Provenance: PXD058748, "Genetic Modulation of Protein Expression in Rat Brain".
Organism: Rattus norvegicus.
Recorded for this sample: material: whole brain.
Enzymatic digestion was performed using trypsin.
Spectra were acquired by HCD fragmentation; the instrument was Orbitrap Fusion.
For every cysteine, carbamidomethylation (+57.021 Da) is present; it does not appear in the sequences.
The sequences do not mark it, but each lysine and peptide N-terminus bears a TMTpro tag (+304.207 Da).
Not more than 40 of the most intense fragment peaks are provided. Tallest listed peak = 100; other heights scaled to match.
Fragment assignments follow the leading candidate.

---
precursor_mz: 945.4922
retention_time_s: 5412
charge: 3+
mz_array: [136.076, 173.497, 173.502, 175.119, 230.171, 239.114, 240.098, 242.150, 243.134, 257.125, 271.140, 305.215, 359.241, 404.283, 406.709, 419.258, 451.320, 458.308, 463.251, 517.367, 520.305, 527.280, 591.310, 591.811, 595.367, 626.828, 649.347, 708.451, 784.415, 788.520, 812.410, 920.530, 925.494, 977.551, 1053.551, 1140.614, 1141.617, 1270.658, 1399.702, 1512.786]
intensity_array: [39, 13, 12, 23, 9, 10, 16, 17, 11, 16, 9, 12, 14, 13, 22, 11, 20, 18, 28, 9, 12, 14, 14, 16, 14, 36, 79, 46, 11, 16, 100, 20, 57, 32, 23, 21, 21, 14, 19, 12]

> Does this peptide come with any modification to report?
Nope.

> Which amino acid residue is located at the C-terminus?
It is arginine (R).

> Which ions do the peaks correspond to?
  175.119 y1 +R
  359.241 y3 +AL
  458.308 y4 +V
  595.367 y5 +H
  708.451 y6 +L
  920.530 y8 +PD
  977.551 y9 +G
  1140.614 y10 +Y
  419.258 b1 +N
  520.305 b2 +T
  649.347 b3 +E
  812.410 b4 +Y
  925.494 b5 +L
  1053.551 b6 +Q
  784.415 a4
  242.150 internal LQ
  243.134 internal LE
  257.125 internal QQ
  271.140 internal QAA
  136.076 imm(Y)
  305.215 tag ion
  1141.617 y10 M+1

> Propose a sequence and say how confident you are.
NTEYLQQAALEEYGPDLHVALR
Match probability: 0.99

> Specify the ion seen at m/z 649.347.
Peak m/z 649.347 -> b3: the first 3 residues (NTE), charge 1+.

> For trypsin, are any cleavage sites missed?
There are none.

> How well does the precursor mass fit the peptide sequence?
The theoretical value, m/z 945.4930, yields a relative error of -0.8 ppm.